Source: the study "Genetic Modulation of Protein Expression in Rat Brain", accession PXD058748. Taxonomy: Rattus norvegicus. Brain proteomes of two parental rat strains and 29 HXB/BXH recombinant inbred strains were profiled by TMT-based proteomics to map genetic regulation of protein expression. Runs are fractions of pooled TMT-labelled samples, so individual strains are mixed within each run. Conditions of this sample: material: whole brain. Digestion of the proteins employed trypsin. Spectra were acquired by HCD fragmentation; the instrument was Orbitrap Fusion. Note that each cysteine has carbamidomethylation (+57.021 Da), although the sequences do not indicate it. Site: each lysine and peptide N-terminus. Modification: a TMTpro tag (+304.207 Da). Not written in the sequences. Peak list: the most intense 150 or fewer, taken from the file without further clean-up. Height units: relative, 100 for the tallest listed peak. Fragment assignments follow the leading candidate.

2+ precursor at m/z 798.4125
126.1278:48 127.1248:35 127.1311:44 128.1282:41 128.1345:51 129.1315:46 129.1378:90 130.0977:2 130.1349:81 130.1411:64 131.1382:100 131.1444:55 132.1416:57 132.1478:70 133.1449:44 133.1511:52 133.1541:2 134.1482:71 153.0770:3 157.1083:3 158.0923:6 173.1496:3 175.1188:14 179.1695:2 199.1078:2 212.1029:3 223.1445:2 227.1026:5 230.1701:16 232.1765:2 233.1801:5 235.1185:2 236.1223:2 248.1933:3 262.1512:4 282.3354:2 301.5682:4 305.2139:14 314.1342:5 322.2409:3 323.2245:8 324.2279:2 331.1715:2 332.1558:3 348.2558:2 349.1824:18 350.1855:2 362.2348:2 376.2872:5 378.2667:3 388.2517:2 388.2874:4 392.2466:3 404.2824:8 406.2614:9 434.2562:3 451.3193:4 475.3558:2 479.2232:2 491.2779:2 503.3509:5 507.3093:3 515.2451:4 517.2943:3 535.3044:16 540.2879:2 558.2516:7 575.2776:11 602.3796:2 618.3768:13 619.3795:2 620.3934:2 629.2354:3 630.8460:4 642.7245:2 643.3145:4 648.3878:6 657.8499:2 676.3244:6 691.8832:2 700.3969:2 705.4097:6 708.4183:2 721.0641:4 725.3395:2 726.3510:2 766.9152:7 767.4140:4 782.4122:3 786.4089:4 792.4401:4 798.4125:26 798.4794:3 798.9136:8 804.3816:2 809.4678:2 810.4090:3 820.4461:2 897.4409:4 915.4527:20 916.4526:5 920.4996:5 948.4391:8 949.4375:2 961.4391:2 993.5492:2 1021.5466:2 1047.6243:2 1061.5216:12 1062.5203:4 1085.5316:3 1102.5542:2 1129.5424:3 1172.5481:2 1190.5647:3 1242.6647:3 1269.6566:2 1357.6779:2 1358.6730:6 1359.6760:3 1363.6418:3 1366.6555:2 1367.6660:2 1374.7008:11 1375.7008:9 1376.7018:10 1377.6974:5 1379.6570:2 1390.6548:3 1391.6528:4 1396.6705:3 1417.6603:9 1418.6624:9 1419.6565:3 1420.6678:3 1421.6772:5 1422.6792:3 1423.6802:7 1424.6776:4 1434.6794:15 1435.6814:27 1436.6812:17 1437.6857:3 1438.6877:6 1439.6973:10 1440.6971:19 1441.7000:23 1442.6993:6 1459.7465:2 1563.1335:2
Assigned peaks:
| m/z | ion |
|---|---|
| 175.12 | y1 +R |
| 262.15 | y2 +S |
| 349.18 | y3 +S |
| 575.28 | y5 +PE |
| 676.32 | y6 +T |
| 804.38 | y7 +Q |
| 948.44 | y9 +GS |
| 1061.52 | y10 +L |
| 1190.56 | y11 +E |
| 406.26 | b1 +T |
| 535.30 | b2 +E |
| 648.39 | b3 +L |
| 705.41 | b4 +G |
| 792.44 | b5 +S |
| 920.50 | b6 +Q |
| 1021.55 | b7 +T |
| 157.11 | y1-H2O |
| 158.09 | y1-NH3 |
| 331.17 | y3-H2O |
| 332.16 | y3-NH3 |
| 558.25 | y5-NH3 |
| 1172.55 | y11-H2O |
| 517.29 | b2-H2O |
| 378.27 | a1 |
| 507.31 | a2 |
| 620.39 | a3 |
| 993.55 | a7 |
| 798.41 | parent^2 |
| 314.13 | internal-PES |
| 305.21 | cleaved tag |
| 126.13 | reporter ion |
| 127.12 | reporter ion |
| 127.13 | reporter ion |
| 128.13 | reporter ion |
| 128.13 | reporter ion |
| 129.13 | reporter ion |
| 129.14 | reporter ion |
| 130.13 | reporter ion |
| 130.14 | reporter ion |
| 131.14 | reporter ion |
| 131.14 | reporter ion |
| 132.14 | reporter ion |
| 132.15 | reporter ion |
| 133.14 | reporter ion |
| 133.15 | reporter ion |
| 133.15 | reporter ion |
| 134.15 | reporter ion |
| 350.19 | y3 isotope |
| 798.91 | parent^2 isotope |
| 949.44 | y9 isotope |
| 1062.52 | y10 isotope |
Putative IDs:
#1 TELGSQTPESSR, probability 0.99
Modified residues: only the fixed ones; Formula: C59[13C]7H111N17[15N]2O26; Error: -1.2 ppm; Cleavages seen: 10 of 11; Taxon: Rattus norvegicus; Observed mass: 1594.810 Da; Order not shown by the fragments: P8-E9